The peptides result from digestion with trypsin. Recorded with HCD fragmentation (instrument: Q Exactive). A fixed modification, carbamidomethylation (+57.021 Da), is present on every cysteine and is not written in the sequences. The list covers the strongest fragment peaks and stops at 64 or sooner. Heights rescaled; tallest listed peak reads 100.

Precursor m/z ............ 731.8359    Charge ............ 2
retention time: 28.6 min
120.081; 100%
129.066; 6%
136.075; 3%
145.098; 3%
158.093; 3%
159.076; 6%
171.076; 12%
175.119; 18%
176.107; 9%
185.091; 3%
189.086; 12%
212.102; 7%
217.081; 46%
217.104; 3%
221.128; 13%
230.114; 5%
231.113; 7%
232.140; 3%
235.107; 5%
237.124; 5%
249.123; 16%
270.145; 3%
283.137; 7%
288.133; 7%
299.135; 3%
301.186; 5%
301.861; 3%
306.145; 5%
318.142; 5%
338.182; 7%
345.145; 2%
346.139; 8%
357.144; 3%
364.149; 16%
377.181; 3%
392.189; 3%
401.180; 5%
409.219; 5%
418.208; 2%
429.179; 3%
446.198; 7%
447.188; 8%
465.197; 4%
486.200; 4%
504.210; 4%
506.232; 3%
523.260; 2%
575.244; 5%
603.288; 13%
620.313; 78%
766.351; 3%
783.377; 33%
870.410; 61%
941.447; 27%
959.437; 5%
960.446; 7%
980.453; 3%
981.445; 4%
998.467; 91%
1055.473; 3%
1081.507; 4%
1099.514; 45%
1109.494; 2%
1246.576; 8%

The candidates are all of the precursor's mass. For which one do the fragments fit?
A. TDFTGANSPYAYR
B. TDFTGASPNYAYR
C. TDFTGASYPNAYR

TDFTGASYPNAYR, listed as C. How many b and y ions match? 11 for A, 13 for B and 15 for C.

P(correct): 0.99
Fragment assignments: 120.081 (imm(F)) | 998.467 (y9) | 620.313 (y5) | 870.410 (y7) | 217.081 (b2) | 1099.514 (y10) | 783.377 (y6) | 941.447 (y8) | 175.119 (y1) | 364.149 (b3) | 249.123 (internal FT) | 603.288 (y5-NH3) | 221.128 (internal FT-CO) | 189.086 (a2) | 346.139 (b3-H2O) | 1246.576 (y11) | 447.188 (b4-H2O) | 283.137 (internal PNA) | 288.133 (internal FTG-H2O) | 338.182 (y2) | 231.113 (internal FT-H2O) | 212.102 (internal PN) | 129.066 (internal GA) | 159.076 (internal TG) | 235.107 (internal AY) | 306.145 (internal FTG) | 575.244 (b6-H2O) | 409.219 (y3) | 230.114 (internal TGA) | 1081.507 (y10-H2O) | 981.445 (y9-NH3) | 465.197 (b4) | 504.210 (b5-H2O) | 980.453 (y9-H2O) | 506.232 (y4-NH3) | 136.075 (imm(Y)) | 377.181 (internal FTGA) | 766.351 (y6-NH3) | 392.189 (y6 2+) | 158.093 (y1-NH3) | 523.260 (y4)